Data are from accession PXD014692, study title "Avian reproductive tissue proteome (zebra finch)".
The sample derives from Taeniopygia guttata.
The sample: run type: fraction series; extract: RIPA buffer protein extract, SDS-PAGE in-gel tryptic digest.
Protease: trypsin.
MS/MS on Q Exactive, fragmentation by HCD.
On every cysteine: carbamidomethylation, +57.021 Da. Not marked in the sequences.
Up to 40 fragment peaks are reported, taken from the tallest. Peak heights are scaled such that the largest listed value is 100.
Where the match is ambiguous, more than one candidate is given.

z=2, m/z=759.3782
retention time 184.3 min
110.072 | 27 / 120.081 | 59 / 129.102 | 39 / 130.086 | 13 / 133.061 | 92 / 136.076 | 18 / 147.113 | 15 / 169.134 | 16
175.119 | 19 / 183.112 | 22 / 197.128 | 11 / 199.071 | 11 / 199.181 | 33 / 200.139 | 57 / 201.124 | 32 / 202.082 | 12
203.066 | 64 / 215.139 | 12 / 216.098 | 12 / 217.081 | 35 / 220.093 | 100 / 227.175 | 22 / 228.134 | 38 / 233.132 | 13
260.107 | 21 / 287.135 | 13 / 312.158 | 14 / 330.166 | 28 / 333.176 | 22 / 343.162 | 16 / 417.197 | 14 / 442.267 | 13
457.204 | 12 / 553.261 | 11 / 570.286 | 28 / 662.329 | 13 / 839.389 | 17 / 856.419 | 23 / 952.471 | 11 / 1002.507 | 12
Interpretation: NLDNLSQALSELSN
Est. probability: 99%
Alternatives: none
Modifications: none
Elemental formula: C62H104N18O26
Calculated monoisotopic mass: 1516.7369 Da
Matched intensity: 67%
Cleavages seen: 8 of 13
Species: Taeniopygia guttata
Measured neutral mass: 1516.742 Da
Specificity: one end was not made by the enzyme
Order taken from the database: N1-L2, S6-A8, L9-E11
Explained peaks:
y1	133.061
internal LS-H2O	183.112
internal SE-H2O	199.071
a2	200.139
internal LS	201.124
y2-H2O	202.082
y2-NH3	203.066
internal SQ	216.098
internal SE	217.081
y2	220.093
b2	228.134
internal SQA	287.135
internal LSE-H2O	312.158
internal LSE	330.166
y3	333.176
b3	343.162
internal SELS	417.197
b4	457.204
b5-NH3	553.261
b5	570.286
y6	662.329
b8-NH3	839.389
b8	856.419
b9-NH3	952.471